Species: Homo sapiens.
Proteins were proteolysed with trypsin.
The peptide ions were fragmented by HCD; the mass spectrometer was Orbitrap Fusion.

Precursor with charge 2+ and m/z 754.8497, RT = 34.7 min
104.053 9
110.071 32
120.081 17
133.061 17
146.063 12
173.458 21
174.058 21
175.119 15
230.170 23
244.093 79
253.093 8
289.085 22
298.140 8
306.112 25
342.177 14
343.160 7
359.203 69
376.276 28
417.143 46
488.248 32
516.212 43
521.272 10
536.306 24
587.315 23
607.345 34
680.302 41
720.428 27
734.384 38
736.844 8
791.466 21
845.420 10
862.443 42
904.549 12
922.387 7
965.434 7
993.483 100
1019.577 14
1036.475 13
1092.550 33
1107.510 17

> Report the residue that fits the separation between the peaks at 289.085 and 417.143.
That is a gap of 128.058, so it matches glutamine (Q) (residue mass 128.059).

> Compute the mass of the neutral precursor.
Neutral mass: 1507.685 Da; formula: (m/z − 1.00728) × 2.

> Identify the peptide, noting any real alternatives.
[+42.0106]-MDQVMQFVEPSR
How sure: secure, 99%
Competing matches: none found

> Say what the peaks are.
y8 993.483
int DQ 244.093
y3 359.203
b3 417.143
b4 516.212
y7 862.443
y6 734.384
y9 1092.550
y4 488.248
y5 587.315
b2 289.085
b1 174.058
imm F 120.081
y1 175.119
y3-NH3 342.177
a1 146.063
y7-NH3 845.420
imm M 104.053
int DQV 343.160
b7 922.387

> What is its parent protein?
Protein transport protein Sec61 subunit gamma (SEC61G, P60059), residues 1 to 12.

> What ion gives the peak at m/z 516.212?
Identity of m/z 516.212: b4 - the first 4 residues (MDQV), charge 1+.

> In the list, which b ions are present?
b1, b2, b3, b4 and b7.